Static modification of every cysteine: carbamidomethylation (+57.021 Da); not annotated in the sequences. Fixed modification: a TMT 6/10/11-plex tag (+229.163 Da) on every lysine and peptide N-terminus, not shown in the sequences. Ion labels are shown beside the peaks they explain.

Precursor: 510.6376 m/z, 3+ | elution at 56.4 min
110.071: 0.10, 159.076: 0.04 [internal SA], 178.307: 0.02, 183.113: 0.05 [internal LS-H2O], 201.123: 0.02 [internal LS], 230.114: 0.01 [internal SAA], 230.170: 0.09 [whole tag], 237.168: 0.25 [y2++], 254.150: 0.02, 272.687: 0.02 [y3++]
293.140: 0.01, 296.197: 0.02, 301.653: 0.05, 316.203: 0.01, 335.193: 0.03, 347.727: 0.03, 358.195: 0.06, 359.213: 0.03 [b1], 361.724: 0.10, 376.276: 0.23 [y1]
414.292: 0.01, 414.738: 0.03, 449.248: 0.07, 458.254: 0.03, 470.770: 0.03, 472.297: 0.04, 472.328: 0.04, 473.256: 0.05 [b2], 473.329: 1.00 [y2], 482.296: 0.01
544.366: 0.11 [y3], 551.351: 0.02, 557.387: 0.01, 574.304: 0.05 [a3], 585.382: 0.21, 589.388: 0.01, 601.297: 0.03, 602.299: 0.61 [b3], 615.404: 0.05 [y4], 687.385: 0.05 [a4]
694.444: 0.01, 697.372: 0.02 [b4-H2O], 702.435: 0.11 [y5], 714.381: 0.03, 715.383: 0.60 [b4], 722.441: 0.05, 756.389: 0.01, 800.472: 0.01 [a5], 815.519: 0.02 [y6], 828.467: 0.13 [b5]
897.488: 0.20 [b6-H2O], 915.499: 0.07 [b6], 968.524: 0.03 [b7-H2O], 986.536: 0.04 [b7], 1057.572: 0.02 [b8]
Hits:
#1 ENELLSAAPK	high
PTMs: only the fixed ones
Calculated monoisotopic mass: 1528.8867 Da
Error: +2.8 ppm
Intensity explained: 78%
Bonds covered: 9 of 9
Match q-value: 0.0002
Order not shown by the fragments: none

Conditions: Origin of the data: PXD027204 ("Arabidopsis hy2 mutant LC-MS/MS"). The sample material stems from Arabidopsis thaliana. Sample conditions: strain: Col-4; material: seedlings; genotype: wild type; medium: half-strength Murashige and Skoog, 1% sucrose, agar; fraction: 5. Digestion: trypsin. Peptides were fragmented with HCD and the spectra were recorded on Orbitrap Fusion Lumos.